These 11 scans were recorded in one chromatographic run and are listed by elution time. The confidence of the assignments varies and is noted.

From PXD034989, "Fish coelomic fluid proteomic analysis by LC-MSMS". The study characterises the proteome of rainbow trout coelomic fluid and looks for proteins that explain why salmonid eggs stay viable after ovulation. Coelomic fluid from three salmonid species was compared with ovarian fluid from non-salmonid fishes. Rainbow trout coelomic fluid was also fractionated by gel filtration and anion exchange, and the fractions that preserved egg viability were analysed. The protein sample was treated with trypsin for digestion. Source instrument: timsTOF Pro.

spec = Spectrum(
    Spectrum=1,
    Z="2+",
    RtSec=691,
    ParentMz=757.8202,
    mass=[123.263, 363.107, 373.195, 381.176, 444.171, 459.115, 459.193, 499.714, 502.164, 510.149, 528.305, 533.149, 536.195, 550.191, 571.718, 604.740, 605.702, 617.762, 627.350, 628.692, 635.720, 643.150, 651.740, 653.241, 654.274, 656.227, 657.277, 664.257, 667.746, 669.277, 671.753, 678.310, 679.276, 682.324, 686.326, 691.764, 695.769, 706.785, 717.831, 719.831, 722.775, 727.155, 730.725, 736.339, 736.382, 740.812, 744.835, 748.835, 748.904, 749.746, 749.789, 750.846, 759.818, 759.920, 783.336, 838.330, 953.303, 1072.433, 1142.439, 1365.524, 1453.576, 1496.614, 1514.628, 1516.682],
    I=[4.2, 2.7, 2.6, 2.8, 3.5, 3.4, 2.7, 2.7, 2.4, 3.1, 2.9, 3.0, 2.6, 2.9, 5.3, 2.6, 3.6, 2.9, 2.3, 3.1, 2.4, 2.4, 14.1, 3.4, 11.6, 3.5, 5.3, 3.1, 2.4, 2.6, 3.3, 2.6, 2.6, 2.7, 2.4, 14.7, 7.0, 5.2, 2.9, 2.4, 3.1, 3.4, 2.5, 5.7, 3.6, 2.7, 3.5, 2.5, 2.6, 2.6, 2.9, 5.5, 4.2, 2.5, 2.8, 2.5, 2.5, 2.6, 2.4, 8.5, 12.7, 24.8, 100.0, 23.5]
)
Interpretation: no reliable match

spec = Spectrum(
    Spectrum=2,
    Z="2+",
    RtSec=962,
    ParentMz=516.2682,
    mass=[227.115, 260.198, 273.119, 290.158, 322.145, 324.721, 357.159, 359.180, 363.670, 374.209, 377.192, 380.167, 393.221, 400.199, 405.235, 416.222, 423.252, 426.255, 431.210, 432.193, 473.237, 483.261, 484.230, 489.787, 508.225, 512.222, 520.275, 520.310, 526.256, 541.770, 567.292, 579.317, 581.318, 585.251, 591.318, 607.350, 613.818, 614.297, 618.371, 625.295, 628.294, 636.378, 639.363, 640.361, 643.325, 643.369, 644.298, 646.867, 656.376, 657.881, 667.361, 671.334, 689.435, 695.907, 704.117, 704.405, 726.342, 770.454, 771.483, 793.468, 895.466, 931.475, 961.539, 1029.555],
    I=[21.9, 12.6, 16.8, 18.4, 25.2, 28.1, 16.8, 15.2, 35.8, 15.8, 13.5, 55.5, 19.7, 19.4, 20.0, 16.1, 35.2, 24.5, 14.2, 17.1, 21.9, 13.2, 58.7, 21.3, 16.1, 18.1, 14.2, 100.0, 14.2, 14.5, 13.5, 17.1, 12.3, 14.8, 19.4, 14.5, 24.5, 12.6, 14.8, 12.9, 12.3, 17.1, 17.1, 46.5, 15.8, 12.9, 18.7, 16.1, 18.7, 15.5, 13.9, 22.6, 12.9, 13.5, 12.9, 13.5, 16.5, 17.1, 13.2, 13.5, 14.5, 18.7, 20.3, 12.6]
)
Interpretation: unknown

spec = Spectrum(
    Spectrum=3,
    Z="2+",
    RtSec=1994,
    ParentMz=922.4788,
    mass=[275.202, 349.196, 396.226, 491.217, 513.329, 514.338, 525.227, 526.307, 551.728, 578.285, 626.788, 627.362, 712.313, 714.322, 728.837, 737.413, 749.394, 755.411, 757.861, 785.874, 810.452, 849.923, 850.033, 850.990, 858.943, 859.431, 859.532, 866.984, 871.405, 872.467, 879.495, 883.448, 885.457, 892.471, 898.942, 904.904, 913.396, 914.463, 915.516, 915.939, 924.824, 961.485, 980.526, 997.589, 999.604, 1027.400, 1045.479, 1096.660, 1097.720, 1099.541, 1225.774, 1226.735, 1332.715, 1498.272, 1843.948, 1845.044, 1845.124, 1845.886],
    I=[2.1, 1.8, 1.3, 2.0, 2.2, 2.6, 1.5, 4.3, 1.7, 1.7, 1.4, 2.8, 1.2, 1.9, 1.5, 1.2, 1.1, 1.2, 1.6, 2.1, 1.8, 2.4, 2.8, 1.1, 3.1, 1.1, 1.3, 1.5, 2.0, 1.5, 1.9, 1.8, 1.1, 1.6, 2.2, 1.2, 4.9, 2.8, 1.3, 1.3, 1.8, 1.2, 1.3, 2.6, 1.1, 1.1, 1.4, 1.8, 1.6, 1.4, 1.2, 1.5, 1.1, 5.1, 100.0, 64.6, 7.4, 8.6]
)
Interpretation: KHFLTQEC(+57.02)PEWLKK - 0.90
Peaks accounted for: b4 526.307; b10-H2O^2 626.788; b5 627.362; b11^2 728.837; b6-H2O 737.413; b6 755.411; y13-NH3^2 849.923; prec 1843.948

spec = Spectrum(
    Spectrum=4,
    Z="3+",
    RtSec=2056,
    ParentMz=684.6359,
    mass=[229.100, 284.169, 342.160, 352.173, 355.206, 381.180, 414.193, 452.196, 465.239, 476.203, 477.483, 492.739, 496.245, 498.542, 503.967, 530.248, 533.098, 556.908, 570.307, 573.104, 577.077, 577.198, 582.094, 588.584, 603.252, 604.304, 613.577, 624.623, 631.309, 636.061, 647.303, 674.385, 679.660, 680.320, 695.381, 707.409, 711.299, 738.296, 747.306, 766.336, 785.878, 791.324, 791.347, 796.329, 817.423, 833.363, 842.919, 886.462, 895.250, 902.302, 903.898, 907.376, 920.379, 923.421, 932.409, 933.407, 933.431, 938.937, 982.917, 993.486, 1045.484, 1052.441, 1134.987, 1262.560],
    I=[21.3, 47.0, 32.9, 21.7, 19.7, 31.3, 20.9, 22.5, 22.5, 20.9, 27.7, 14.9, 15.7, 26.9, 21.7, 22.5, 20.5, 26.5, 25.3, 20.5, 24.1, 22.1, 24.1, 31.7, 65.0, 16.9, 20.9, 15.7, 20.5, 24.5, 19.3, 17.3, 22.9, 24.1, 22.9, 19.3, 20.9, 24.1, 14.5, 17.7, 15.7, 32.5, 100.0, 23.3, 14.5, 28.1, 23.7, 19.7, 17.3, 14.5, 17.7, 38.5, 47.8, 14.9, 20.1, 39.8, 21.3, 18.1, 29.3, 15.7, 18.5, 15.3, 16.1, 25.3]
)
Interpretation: STGAADKC(+57.02)PLMEC(+57.02)EFAHK - 0.99
Peaks accounted for: y2 284.169; y3 355.206; b7 631.309; b13^2 711.299; y12-H2O^2 766.336; b8 791.324; y6 791.347; y15^2 903.898; y7 920.379; y16-H2O^2 923.421; y16^2 932.409; y17^2 982.917

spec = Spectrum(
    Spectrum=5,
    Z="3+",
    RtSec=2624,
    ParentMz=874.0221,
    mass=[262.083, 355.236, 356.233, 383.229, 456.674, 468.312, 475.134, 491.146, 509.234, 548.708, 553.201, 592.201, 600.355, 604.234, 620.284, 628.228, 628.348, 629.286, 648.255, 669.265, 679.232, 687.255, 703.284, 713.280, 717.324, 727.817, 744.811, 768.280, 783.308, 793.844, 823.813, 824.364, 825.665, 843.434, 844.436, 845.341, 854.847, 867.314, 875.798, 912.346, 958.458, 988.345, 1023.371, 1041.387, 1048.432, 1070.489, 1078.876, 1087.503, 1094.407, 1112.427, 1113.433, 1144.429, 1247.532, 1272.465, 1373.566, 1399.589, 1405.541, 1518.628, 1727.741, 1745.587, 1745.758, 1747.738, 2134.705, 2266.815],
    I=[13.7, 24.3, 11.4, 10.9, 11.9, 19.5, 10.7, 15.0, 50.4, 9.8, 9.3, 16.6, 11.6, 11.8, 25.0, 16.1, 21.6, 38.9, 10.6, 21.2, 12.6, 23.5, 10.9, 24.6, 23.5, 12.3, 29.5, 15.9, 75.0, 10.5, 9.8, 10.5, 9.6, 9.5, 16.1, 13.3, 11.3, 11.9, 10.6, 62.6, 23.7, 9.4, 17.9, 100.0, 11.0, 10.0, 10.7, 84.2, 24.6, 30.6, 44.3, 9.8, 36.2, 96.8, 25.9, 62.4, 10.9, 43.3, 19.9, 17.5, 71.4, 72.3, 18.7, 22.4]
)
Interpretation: LLQLC(+57.02)TNDEC(+57.02)TC(+57.02)AEENC(+57.02)SM(+15.99)QK - 0.99
Peaks accounted for: internal C(+57.02)T 262.083; b3 355.236; y7^2 456.674; b4 468.312; y4 509.234; y10-NH3^2 628.228; b5 628.348; y5 669.265; y11^2 687.255; y6 783.308; b7 843.434; y7 912.346; b8 958.458; y16-NH3^2 988.345; y8-H2O 1023.371; y8 1041.387; y9-CH4SO 1048.432; b9-NH3 1070.489; b9 1087.503; y9-H2O 1094.407; y9 1112.427; b10 1247.532; y10 1272.465; y17-H2O 2134.705

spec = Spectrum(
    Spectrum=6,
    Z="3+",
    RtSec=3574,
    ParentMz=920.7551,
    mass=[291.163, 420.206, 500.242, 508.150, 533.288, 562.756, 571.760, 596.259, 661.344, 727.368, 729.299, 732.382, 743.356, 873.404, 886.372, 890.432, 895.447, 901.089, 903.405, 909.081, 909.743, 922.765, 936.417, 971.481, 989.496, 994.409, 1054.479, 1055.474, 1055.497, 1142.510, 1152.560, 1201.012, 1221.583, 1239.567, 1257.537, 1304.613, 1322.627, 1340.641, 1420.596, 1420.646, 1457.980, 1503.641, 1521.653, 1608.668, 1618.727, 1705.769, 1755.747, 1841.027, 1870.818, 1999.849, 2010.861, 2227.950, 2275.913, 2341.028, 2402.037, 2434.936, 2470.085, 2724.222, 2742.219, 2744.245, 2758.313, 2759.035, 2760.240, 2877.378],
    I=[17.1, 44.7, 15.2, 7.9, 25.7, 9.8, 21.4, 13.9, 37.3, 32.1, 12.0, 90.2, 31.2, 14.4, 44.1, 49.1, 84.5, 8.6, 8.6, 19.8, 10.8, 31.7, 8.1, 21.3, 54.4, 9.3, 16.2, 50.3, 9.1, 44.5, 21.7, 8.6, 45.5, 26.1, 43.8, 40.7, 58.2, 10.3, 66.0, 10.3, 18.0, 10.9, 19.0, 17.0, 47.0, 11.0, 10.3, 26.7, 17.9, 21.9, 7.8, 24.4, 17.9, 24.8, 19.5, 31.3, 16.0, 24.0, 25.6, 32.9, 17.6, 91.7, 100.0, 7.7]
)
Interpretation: EKNQNLYVYSTYDSC(+57.02)YAQIEGSK - 0.99
Peaks accounted for: y3 291.163; y4 420.206; b4 500.242; y5 533.288; y10-H2O^2 562.756; y10^2 571.760; y6 661.344; b6 727.368; y7 732.382; b12-H2O^2 743.356; b7-NH3 873.404; y15^2 886.372; b7 890.432; y8 895.447; b8-H2O 971.481; b8 989.496; y9 1055.474; y10 1142.510; b9 1152.560; b10-H2O 1221.583; y11 1257.537; b11-H2O 1322.627; b11 1340.641; y12 1420.596; y13-H2O 1503.641; y13 1521.653; y14 1608.668; b13 1618.727; b14 1705.769; y16 1870.818; b16-H2O 2010.861; b18 2227.950; b19 2341.028; b20 2470.085; prec 2760.240

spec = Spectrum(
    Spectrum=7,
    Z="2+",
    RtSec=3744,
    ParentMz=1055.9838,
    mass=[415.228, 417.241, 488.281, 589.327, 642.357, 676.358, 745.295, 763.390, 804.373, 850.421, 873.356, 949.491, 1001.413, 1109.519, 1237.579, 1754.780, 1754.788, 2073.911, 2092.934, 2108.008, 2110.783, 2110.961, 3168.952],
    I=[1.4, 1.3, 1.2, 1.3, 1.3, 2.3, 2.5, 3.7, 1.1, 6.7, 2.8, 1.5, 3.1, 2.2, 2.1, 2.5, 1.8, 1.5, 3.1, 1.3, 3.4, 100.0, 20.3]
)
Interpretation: KVWDIVEEYDTGC(+57.02)TPGGGK - 0.60
Peaks accounted for: y5 415.228; b5 642.357

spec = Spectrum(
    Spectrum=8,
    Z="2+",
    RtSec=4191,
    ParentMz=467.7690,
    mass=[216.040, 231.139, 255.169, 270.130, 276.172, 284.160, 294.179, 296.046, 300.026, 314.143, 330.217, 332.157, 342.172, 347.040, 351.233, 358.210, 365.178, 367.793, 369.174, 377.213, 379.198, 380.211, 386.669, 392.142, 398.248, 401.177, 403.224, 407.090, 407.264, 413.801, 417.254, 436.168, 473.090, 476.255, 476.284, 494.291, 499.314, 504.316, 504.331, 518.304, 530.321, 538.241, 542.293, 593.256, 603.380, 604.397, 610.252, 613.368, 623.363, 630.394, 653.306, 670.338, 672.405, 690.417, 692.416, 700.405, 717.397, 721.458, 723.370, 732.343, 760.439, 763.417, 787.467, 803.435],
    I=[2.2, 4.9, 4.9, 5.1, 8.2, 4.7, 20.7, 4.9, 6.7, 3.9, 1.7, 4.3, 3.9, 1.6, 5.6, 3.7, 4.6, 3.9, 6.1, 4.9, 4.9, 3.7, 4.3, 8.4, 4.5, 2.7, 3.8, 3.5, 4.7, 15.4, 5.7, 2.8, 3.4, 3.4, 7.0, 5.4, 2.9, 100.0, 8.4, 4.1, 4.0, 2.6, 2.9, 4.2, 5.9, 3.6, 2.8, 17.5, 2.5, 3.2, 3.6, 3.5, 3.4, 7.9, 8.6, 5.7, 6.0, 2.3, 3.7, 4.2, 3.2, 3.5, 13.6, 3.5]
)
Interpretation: FPSVPLFK - 0.95
Peaks accounted for: y2-H2O 276.172; internal PSV 284.160; y2 294.179; b3 332.157; internal PLF 358.210; y3 407.264; internal PSVPL 494.291; y4 504.316; y5 603.380; b6-H2O 623.363; y6-H2O 672.405; y6 690.417; y7 787.467

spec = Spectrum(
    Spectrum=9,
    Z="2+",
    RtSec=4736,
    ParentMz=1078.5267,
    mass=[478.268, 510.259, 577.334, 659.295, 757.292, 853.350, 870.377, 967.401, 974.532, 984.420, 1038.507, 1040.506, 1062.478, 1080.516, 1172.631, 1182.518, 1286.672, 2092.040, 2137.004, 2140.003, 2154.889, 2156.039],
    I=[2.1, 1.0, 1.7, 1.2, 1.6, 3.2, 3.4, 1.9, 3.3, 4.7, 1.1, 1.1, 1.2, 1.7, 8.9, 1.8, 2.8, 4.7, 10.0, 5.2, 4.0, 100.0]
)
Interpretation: FSM(+15.99)FNNLNPTPNSVVSLMK - 0.90
Peaks accounted for: y4 478.268; y5 577.334; b6 757.292; b7-NH3 853.350; b7 870.377; b8-NH3 967.401; y9 974.532; b8 984.420; y11 1172.631; b10 1182.518; y12 1286.672; prec 2156.039

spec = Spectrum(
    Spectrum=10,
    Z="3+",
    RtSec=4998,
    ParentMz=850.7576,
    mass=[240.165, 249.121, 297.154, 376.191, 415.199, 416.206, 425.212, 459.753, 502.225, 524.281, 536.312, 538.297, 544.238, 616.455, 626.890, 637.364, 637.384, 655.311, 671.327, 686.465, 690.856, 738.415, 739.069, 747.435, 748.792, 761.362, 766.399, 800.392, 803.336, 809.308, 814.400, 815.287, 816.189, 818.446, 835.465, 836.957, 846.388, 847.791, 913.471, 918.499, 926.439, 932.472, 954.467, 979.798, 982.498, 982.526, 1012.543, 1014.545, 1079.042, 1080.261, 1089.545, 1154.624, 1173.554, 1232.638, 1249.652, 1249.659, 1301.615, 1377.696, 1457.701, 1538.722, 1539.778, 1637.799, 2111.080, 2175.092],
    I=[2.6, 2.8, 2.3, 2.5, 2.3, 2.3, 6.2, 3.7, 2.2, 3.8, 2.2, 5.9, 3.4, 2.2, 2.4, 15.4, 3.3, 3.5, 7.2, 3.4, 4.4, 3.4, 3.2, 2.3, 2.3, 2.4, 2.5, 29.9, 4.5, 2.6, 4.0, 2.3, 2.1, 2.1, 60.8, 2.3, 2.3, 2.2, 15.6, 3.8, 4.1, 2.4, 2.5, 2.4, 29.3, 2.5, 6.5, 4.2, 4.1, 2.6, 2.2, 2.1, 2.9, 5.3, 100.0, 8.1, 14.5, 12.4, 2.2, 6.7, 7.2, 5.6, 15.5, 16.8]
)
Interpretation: FEVPQAQIVC(+57.02)EPGIM(+15.99)PTTFITR - 0.90
Peaks accounted for: a2 249.121; internal PQA 297.154; internal PGIM(+15.99) 415.199; internal PQAQ 425.212; y4 536.312; internal PQAQI 538.297; y5 637.364; b6-NH3 655.311; y6 738.415; y13-NH3^2 761.362; b7 800.392; y7-NH3 818.446; y7 835.465; b8 913.471; y8-CH4SO 918.499; y8 982.498; b9 1012.543; y19-H2O^2 1079.042; y11-NH3 1232.638; y11 1249.659; b11 1301.615; y13 1538.722; y14 1637.799; y19-CH4SO 2111.080; y19 2175.092

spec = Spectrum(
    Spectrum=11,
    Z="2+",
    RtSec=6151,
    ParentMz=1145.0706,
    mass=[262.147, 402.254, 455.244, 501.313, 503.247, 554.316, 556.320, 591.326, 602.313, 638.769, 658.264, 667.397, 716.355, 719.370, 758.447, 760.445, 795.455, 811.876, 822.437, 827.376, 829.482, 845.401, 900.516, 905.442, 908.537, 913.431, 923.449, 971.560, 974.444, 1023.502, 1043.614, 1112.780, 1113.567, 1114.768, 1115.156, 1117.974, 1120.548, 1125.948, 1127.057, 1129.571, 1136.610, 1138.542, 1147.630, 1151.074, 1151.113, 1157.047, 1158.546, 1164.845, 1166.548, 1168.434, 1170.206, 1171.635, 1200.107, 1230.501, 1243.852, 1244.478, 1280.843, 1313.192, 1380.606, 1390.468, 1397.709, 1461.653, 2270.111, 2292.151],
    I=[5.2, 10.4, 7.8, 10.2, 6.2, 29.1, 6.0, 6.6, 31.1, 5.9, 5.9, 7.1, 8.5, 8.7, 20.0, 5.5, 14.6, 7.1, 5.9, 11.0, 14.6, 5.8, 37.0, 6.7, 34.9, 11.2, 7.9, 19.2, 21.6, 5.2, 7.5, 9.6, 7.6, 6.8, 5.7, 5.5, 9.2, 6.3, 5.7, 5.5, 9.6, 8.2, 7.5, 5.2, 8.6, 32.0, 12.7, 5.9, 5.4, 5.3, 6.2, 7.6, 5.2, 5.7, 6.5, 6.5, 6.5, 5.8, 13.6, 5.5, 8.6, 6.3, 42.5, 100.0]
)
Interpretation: ALRDVLQLSANMEEEGTGISR - 0.60
Peaks accounted for: y2 262.147; b11^2 591.326; y12-NH3^2 638.769; y7 719.370; y13 1380.606